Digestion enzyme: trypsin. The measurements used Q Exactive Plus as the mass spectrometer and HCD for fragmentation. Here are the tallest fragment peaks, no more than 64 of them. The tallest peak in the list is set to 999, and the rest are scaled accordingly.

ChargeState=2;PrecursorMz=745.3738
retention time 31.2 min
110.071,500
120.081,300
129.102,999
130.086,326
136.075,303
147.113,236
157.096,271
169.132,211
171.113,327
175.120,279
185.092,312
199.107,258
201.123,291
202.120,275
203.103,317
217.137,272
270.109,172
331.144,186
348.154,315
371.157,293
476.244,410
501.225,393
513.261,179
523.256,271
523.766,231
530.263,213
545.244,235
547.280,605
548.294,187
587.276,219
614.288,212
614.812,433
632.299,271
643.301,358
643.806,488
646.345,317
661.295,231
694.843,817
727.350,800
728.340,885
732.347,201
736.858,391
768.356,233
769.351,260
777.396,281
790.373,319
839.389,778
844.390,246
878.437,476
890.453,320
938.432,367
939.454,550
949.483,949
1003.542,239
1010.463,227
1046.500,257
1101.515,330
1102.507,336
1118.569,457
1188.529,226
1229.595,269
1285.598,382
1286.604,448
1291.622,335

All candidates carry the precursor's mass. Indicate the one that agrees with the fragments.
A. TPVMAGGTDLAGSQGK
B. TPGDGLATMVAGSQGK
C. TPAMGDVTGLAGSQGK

B
Series b and y, matched ions: 8 for A, 13 for B and 7 for C.

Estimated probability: 0.90
Fragment assignments: y1-H2O 129.102, y1-NH3 130.086, y1 147.113, a2 171.113, b2 199.107, internal-PGD 270.109, b4 371.157, y5 476.244, b6-H2O 523.256, y6-NH3 530.263, y6 547.280, y7 646.345, y15^2 694.843, precursor-NH3^2 736.858, y8 777.396, b9 844.390, y9 878.437, y10 949.483, b14 1286.604, y14 1291.622